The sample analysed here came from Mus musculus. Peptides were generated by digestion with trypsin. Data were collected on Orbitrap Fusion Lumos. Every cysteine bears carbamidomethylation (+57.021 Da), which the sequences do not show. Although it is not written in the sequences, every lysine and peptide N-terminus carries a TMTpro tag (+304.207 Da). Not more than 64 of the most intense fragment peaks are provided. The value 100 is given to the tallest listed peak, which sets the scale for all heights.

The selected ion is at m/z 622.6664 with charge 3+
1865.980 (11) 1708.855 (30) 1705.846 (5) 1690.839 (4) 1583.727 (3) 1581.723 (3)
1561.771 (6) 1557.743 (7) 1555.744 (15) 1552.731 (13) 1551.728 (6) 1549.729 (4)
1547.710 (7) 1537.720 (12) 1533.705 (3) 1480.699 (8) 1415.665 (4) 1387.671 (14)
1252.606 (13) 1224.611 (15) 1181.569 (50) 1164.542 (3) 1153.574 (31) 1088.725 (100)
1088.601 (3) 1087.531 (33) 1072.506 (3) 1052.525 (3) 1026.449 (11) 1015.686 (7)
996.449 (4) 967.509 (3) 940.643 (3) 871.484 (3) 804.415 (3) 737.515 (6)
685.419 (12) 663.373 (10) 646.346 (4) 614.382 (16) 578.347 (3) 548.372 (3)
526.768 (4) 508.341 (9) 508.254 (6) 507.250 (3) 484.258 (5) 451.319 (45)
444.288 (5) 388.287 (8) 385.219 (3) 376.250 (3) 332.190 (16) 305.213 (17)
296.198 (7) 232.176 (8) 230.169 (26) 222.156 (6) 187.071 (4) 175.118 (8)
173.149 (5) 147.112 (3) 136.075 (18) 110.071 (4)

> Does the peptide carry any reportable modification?
No, none to report.

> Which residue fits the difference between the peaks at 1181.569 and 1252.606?
For a gap of 71.037, the match is alanine (A), with residue mass 71.037.

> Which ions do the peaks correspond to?
mz,ion
451.32,y1+ +K
614.38,y2+ +Y
685.42,y3+ +A
871.48,y5+ +GE
663.37,b3+ +RSD
332.19,b3++
1052.53,b8+
526.77,b8++
1181.57,b9+ +E
1252.61,b10+ +A
1415.67,b11+ +Y
1387.67,y11-H2O+
646.35,b3-NH3+
804.42,b5-NH3+
1164.54,b9-NH3+
1153.57,a9+
1224.61,a10+
1865.98,p+
136.08,immonium Y
305.21,intact tag

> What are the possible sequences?
* RSDTGSSGEAYK, 99%